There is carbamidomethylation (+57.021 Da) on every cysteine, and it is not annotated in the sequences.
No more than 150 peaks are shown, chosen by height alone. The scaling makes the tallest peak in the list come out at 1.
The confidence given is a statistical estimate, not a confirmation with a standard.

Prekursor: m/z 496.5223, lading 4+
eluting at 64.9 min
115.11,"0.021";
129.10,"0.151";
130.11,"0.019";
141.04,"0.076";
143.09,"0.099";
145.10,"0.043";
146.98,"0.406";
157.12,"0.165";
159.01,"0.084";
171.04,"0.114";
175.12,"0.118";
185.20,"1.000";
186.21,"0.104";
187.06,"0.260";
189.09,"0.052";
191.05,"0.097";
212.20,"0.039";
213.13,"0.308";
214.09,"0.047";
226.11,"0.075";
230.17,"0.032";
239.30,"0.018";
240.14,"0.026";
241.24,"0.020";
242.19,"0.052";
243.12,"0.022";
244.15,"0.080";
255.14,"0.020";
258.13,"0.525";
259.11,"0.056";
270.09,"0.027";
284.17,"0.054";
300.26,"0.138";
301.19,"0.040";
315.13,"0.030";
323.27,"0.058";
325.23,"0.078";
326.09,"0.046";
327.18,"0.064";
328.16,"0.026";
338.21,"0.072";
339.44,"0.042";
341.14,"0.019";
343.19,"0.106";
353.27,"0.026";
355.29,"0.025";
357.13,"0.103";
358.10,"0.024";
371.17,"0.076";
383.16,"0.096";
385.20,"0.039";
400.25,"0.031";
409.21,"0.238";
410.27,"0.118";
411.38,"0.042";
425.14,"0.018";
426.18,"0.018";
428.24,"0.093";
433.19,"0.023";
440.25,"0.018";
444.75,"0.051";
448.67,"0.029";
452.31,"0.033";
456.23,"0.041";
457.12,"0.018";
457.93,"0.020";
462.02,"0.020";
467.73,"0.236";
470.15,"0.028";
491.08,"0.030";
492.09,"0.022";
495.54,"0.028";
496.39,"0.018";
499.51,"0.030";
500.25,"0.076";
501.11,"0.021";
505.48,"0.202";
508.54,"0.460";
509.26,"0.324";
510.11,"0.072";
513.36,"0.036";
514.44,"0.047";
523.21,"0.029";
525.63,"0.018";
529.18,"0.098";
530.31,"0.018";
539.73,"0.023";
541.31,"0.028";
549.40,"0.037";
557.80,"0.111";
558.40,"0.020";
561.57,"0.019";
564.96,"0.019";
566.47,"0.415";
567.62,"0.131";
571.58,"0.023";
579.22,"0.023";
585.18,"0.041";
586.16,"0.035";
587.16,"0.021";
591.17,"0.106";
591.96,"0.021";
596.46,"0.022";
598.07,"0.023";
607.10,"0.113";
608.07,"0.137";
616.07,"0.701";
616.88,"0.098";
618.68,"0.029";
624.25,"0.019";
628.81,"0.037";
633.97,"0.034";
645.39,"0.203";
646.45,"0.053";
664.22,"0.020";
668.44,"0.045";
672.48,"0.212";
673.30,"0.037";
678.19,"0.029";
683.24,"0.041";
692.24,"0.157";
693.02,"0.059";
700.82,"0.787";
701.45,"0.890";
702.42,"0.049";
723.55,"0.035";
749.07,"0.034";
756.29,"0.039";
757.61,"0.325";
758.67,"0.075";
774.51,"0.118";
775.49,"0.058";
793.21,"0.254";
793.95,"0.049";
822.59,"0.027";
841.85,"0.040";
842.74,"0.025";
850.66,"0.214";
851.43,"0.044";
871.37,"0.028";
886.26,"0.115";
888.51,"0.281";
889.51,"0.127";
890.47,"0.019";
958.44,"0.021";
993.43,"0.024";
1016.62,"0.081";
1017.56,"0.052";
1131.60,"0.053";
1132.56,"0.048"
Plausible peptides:
#1 VLADALGIVDKNEHVAYR (99%)
PTMs: none
Explained intensity: 47%
Bonds covered: 15 of 17
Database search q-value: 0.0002
Observed mass: 1982.060 Da
Order taken from the database: V1-L2, H14-V15
Assignments: y1-H2O (157.12), y1 (175.12), a2 (185.20), b2 (213.13), b3 (284.17), y2 (338.21), y3 (409.21), b5-H2O (452.31), y12^3 (467.73), y13^3 (505.48), y8^2 (509.26), y14^3 (529.18), y9^2 (566.47), y16^3 (591.17), y10^2 (616.07), y5 (645.39), y5 13C (646.45), y11^2 (672.48), y12^2 (700.82), y13^2 (757.61), y6 (774.51), y6 13C (775.49), y14^2 (793.21), y15^2 (850.66), y16^2 (886.26), y7 (888.51), y7 13C (889.51), y8 (1016.62), y8 13C (1017.56), y9 (1131.60), y9 13C (1132.56)

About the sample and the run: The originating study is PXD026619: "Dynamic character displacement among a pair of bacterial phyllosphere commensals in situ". The study covers Rhizobium sp. Leaf68 and Sphingomonas sp. Leaf257. Protease: trypsin. Instrument = Orbitrap Fusion; fragmentation = HCD. Fragments were measured at unit resolution, so match them within 0.5 m/z.